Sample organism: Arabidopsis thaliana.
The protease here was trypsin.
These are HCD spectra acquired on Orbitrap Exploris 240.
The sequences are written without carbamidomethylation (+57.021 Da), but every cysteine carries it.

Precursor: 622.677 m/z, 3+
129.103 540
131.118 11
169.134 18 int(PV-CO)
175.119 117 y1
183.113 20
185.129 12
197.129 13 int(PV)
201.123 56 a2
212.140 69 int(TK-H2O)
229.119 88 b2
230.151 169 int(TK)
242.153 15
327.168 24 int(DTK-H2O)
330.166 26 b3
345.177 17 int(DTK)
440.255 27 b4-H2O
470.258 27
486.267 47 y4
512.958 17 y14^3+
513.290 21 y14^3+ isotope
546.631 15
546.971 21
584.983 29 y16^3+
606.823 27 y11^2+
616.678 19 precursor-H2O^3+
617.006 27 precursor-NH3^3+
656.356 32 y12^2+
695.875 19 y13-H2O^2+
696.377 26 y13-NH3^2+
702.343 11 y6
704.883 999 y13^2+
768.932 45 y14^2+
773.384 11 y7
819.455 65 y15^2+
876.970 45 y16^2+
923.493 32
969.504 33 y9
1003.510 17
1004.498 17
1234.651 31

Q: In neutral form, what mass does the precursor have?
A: It comes to 1865.009 Da, via (m/z − 1.00728) × 3.

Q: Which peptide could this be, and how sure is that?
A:
* LDTKPVSRPVASEPVDR (confidence 0.99)